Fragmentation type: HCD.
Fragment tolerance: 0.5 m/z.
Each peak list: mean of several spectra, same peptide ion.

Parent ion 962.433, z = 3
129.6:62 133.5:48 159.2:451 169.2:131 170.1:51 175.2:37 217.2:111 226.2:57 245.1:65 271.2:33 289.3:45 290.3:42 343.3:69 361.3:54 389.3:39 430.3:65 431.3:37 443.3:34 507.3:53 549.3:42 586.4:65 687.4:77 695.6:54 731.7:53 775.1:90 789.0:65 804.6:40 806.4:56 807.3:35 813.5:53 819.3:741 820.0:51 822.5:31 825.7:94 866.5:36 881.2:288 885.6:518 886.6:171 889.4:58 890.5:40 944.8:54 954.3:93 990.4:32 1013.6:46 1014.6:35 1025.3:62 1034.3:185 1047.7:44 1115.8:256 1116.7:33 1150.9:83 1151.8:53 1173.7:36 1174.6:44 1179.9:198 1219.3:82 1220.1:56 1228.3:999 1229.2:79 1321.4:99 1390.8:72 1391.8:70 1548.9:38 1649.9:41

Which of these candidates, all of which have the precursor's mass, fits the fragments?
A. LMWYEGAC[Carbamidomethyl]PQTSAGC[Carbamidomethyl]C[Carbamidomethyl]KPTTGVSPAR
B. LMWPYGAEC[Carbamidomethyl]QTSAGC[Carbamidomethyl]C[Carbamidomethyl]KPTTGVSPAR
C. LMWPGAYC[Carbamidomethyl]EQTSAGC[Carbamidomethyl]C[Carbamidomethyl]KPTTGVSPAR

LMWPGAYC[Carbamidomethyl]EQTSAGC[Carbamidomethyl]C[Carbamidomethyl]KPTTGVSPAR, listed as C. Count the b and y ions that match: 23 for A, 26 for B and 28 for C.

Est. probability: 0.99
Ions assigned:
immonium W: 159.2
y1: 175.2
a2: 217.2
b2: 245.1
y3: 343.3
y4: 430.3
y9(2+): 443.3
y10(2+): 507.3
y6: 586.4
y7: 687.4
y14(2+): 731.7
y15(2+): 775.1
b7 or y23(3+): 819.3
y16(2+): 825.7
y24(3+) or y17-NH3(2+): 881.2
y9: 885.6
y9 iso1: 886.6
y17(2+): 889.4
y18(2+): 954.3
y10: 1013.6
y10 iso1: 1014.6
y19(2+): 1034.3
y20(2+): 1115.8
y21(2+) or b20(2+): 1150.9
y11: 1173.7
y22(2+): 1179.9
y23(2+): 1228.3
y24(2+): 1321.4
y13: 1390.8
y13 iso1: 1391.8
y15: 1548.9
y16: 1649.9